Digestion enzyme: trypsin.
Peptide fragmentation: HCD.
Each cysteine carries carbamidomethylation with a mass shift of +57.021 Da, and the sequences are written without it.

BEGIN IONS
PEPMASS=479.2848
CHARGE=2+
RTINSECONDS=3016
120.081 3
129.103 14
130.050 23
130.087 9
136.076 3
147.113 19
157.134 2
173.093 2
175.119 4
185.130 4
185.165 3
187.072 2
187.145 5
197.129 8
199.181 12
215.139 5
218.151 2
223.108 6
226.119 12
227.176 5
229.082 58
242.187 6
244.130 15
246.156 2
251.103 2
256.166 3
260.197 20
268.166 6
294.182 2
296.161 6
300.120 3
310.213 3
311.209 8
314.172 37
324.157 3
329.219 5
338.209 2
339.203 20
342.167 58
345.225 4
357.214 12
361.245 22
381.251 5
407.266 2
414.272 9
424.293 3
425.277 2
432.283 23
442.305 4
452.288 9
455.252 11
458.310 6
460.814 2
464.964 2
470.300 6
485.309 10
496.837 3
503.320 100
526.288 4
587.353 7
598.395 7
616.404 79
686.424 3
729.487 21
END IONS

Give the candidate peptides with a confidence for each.
- [Acetyl]-GELLAATLK (0.99)

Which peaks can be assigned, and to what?
503.32 -> y5, 616.40 -> y6, 229.08 -> b2, 342.17 -> b3, 314.17 -> a3, 432.28 -> y4, 361.25 -> y3, 729.49 -> y7, 260.20 -> y2, 147.11 -> y1, 244.13 -> internal AAT, 129.10 -> y1-18, 199.18 -> internal LL-28, 357.21 -> internal LAAT, 226.12 -> internal AAT-18, 455.25 -> b4, 485.31 -> y5-18, 414.27 -> y4-18, 130.09 -> y1-17, 197.13 -> internal TL-18, 598.40 -> y6-18, 242.19 -> y2-18, 215.14 -> internal TL, 227.18 -> internal LL, 187.15 -> internal TL-28, 185.13 -> internal LA, 526.29 -> b5, 324.16 -> b3-18, 256.17 -> internal LAA, 157.13 -> internal LA-28, 173.09 -> internal AT

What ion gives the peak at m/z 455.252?
The peak at m/z 455.252 belongs to b4, i.e. the first 4 residues (GELL), charge 1+.

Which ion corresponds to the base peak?
The signal at m/z 503.320 is annotated y5: the last 5 residues (AATLK), charge 1+.

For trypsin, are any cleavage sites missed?
Missed cleavages: none.

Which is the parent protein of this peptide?
KICSTOR complex protein kaptin (KPTN, Q9Y664), residues 39 to 47.